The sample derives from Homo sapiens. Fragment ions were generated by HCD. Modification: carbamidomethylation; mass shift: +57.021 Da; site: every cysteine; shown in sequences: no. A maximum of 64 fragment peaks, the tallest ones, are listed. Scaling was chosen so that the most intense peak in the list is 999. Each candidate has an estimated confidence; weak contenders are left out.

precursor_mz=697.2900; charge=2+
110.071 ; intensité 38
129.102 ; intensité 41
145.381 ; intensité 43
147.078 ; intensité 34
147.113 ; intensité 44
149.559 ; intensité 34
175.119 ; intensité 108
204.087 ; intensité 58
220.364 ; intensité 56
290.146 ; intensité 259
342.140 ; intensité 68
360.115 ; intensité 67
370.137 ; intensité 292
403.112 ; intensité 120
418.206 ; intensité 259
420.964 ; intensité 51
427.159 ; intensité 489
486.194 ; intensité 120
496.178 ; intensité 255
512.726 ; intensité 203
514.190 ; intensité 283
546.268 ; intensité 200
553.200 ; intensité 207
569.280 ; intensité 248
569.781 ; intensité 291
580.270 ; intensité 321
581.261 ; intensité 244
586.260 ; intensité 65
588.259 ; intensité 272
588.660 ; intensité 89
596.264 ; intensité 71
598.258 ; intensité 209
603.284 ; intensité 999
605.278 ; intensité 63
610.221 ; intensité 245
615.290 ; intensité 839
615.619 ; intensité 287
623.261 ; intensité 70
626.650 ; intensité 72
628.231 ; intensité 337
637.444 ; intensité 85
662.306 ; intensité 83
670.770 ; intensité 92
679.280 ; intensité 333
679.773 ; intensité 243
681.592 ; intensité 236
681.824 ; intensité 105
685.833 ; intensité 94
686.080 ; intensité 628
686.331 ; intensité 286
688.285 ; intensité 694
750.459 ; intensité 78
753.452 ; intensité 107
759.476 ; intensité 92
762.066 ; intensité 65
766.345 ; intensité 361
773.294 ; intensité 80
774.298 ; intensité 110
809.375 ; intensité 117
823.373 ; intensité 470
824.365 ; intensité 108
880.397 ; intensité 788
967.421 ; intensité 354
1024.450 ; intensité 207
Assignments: {"175.119": "y1", "290.146": "y2", "418.206": "y3", "546.268": "y4", "603.284": "y5", "766.345": "y6", "823.373": "y7", "880.397": "y8", "967.421": "y9", "1024.450": "y10", "512.726": "y10²⁺", "598.258": "y13²⁺", "370.137": "b5", "427.159": "b6", "514.190": "b7", "628.231": "b9", "586.260": "y5-NH3", "496.178": "b7-H2O", "553.200": "b8-H2O", "610.221": "b9-H2O", "773.294": "b10-H2O", "342.140": "a5", "486.194": "a7", "688.285": "precursor-H2O²⁺"}
What it could be:
  (-17.03)-QSGGGGSGGYGQQDR [very strong, 99%]
Molecular formula: C54H80N20O24
Monoisotopic mass: 1392.5654 Da
Precursor error: +0.0 ppm
Share of listed intensity explained: 54%
Bond coverage: 11 of 14
From protein: RNA-binding protein FUS (FUS, P35637)
Position in protein: 199-213
Taxon: Homo sapiens